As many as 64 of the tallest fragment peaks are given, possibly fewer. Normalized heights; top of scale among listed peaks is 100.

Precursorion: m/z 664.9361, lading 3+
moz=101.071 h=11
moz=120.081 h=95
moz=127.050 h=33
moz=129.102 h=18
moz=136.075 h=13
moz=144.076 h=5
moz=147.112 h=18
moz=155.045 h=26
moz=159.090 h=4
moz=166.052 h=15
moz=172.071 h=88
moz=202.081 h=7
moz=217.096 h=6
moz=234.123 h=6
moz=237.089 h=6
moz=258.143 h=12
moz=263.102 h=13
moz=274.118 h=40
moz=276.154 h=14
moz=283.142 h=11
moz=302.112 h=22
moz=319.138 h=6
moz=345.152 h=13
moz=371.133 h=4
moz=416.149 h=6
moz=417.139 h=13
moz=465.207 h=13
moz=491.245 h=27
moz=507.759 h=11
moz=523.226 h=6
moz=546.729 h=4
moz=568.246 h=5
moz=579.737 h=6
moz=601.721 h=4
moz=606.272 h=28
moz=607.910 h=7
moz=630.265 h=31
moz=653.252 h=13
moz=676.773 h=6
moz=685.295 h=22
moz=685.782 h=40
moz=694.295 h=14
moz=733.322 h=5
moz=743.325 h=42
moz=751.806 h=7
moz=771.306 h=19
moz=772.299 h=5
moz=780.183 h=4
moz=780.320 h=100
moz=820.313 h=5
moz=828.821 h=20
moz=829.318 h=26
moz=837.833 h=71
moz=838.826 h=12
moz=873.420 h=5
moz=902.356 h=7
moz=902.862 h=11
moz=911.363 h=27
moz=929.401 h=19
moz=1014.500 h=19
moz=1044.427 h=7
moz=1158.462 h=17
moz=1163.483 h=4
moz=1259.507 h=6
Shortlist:
1. GNFDGDQTNDWHDSQEK, probability 0.99
Modifications: none | Mass error: -0.9 ppm | From protein: IgGFc-binding protein (FCGBP, Q9Y6R7) | Organism: Homo sapiens | Order taken from the database: G1-N2, S14-Q15
Interpreted peaks: y1 at 147.112, y2 at 276.154, y4 at 491.245, y5 at 606.272, y6 at 743.325, y7 at 929.401, y7^2 at 465.207, y8 at 1044.427, y9 at 1158.462, y9^2 at 579.737, y10 at 1259.507, y10^2 at 630.265, y11^2 at 694.295, y12^2 at 751.806, y13^2 at 780.320, y14^2 at 837.833, y15^2 at 911.363, y15^3 at 607.910, b2 at 172.071, b3 at 319.138, y1-H2O at 129.102, y2-H2O at 258.143, y11-H2O^2 at 685.295, y11-NH3^2 at 685.782, y13-H2O^2 at 771.306, y14-H2O^2 at 828.821, y14-NH3^2 at 829.318, y15-H2O^2 at 902.356, y15-NH3^2 at 902.862, b2-NH3 at 155.045, b3-NH3 at 302.112, b4-H2O at 416.149, b4-NH3 at 417.139, a2 at 144.076, int(FD) at 263.102, imm Q at 101.071, imm F at 120.081, imm W at 159.090

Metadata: Organism of origin: Homo sapiens. Fragment ions were generated by HCD.